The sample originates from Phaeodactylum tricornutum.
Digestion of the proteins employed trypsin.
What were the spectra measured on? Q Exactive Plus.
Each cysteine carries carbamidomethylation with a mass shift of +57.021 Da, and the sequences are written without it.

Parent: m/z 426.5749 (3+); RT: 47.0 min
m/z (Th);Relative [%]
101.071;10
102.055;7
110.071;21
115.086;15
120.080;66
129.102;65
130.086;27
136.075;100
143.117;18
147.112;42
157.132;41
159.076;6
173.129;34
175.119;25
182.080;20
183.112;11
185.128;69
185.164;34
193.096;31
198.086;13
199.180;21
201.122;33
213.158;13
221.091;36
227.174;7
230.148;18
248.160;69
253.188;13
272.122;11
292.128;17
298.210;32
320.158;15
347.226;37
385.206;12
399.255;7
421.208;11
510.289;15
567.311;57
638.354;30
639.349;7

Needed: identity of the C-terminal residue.
K, that is, lysine.

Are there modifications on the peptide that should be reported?
No modifications to list.

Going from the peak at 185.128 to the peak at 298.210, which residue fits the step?
gap=113.082; residue=leucine or isoleucine (L/I); residue mass=113.084

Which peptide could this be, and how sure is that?
IALVGDAAGYVTK
Certainty: 99%

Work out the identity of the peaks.
- 147.112: y1
- 248.160: y2
- 347.226: y3
- 510.289: y4
- 567.311: y5
- 638.354: y6
- 185.128: b2
- 298.210: b3
- 129.102: y1-H2O
- 130.086: y1-NH3
- 230.148: y2-H2O
- 157.132: a2
- 173.129: internal VT-CO
- 183.112: internal VT-H2O
- 185.164: internal LV-CO
- 193.096: internal GY-CO
- 201.122: internal VT
- 213.158: internal LV
- 221.091: internal GY
- 272.122: internal VGD
- 292.128: internal AGY
- 320.158: internal GYV
- 385.206: internal LVGD
- 421.208: internal GYVT
- 136.075: imm(Y)

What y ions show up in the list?
y1, y2, y3, y4, y5 and y6.

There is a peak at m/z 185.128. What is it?
It is b2 at m/z 185.128: the first 2 residues (IA), charge 1+.